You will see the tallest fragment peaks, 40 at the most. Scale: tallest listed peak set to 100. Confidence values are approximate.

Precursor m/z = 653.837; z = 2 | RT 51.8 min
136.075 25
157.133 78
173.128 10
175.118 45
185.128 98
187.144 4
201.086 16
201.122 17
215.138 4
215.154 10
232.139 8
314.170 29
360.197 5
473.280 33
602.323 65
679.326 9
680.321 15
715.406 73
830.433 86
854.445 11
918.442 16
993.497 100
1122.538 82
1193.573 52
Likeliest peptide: IAEYDIELQGR
Est. probability: 0.99
Monoisotopic mass: 1305.6565 Da; Intensity explained: 89%; Backbone bonds with an ion: 10 of 10; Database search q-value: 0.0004; Neutral mass: 1305.659 Da; Residues whose order the peaks leave open: none
Assigned peaks:
mz,ion
175.118,y(1)
232.139,y(2)
360.197,y(3)
473.280,y(4)
602.323,y(5)
715.406,y(6)
830.433,y(7)
993.497,y(8)
1122.538,y(9)
1193.573,y(10)
185.128,b(2)
314.170,b(3)
157.133,a(2)
201.086,internal AE
136.075,imm(Y)

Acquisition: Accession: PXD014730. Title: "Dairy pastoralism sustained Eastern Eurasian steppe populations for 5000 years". Experimental condition: organism: Homo sapiens (ancient); material: dental calculus; extract: demineralized, SP3 protein extraction. Enzymatic digestion was performed using trypsin. Instrument = Q Exactive.